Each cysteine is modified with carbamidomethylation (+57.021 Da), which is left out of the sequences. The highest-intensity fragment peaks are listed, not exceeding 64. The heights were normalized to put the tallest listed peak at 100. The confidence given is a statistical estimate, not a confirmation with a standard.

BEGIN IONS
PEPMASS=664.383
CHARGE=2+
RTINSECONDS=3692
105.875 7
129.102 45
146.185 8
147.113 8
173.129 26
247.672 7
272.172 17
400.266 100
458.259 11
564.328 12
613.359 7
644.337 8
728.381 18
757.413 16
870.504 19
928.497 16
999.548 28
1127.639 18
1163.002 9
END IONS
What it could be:
1) TVKELIEDPRK (high, 99%)
Modified residues: none; Chemical formula: C58H102N16O19; Monoisotopic mass: 1326.7507 Da; Cleavages seen: 7 of 10; From protein: Dihydrolipoyllysine-residue succinyltransferase component of 2-oxoglutarate dehydrogenase complex, mitochondrial (KGD2, P19262); Position in protein: 449-459; Protein's organism: Saccharomyces cerevisiae; Residues whose order the peaks leave open: T1-V2, E7-D8, P9-R10
Identified fragments: {"y1-H2O": 129.102, "y1": 147.113, "a2": 173.129, "y3": 400.266, "b4": 458.259, "y9²⁺": 564.328, "y5": 644.337, "y6": 757.413, "y7": 870.504, "b8": 928.497, "y8": 999.548, "y9": 1127.639}

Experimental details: The biological material was derived from Saccharomyces cerevisiae. Experimental condition: material: mitochondria. Proteins were proteolysed with trypsin. The instrument was Orbitrap Exploris 480.